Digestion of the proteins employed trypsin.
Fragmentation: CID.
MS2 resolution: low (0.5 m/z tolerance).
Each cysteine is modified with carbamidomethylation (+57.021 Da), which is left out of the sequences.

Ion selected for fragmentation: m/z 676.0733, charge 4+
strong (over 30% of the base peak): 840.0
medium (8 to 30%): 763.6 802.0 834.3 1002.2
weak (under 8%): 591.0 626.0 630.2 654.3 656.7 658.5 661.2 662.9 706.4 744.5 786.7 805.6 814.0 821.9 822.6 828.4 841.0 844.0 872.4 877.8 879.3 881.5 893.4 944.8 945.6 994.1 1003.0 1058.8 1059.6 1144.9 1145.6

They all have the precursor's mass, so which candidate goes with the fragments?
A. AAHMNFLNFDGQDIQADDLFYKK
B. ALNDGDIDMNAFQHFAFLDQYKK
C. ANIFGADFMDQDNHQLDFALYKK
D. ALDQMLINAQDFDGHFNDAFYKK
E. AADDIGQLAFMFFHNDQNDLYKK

It's B: ALNDGDIDMNAFQHFAFLDQYKK.

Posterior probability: 99%
Marked peaks: 786.7 -> y12²⁺, 1058.8 -> y17²⁺, 744.5 -> y18³⁺, 802.0 -> y20³⁺, 840.0 -> y21³⁺, 763.6 -> y19³⁺ or b14-NH3²⁺, 1002.2 -> y16²⁺ or b18-H2O²⁺